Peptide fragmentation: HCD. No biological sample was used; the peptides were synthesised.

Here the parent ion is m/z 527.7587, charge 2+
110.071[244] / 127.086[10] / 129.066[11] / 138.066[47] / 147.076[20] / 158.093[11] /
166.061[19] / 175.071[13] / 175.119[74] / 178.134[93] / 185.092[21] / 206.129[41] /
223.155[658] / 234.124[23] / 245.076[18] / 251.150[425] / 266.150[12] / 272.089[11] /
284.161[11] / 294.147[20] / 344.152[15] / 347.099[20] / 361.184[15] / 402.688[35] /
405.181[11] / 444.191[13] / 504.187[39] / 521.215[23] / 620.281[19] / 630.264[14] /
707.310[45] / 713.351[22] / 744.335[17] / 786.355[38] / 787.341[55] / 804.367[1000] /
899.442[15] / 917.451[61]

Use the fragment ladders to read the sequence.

A neutral mass of 1053.503 Da follows from the precursor at m/z 527.7587 with charge 2+.

The y ladder begins at 19.018 (water plus a proton) and is read from the C-terminus:
y1 175.119: +156.101 = R
y? 361.184: +186.065 = possibly W, or A + D, or E + G (order not shown)
y? 521.215: +160.031 = C(+57.02)
y? 620.281: +99.066 = V
y? 707.310: +87.029 = S
y? 804.367: +97.057 = P
y? 917.451: +113.084 = L/I
Going from the last y ion to the whole peptide (MH+): 137.06 = H

Combined: HLPSVC[Carbamidomethyl]<gap 186.065>R. These steps give only the mass of each gap. Leu and Ile weigh the same, so both are written L.

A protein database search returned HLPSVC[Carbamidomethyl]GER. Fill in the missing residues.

186.065: GE, 186.064 by calculation
The whole peptide comes to 1053.503 Da, against 1053.503 measured.

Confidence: 0.99
Interpreted peaks:
- imm(H), 110.071
- y1-NH3, 158.093
- y1, 175.119
- internal PS, 185.092
- a2, 223.155
- b2, 251.150
- internal PSV-H2O, 266.150
- internal PSV, 284.161
- internal C[Carbamidomethyl]GE, 347.099
- y3, 361.184
- y7 2+, 402.688
- internal PSVC[Carbamidomethyl], 444.191
- y4-NH3, 504.187
- y4, 521.215
- y5, 620.281
- y6, 707.310
- y7-H2O, 786.355
- y7-NH3, 787.341
- y7, 804.367
- y8-H2O, 899.442
- y8, 917.451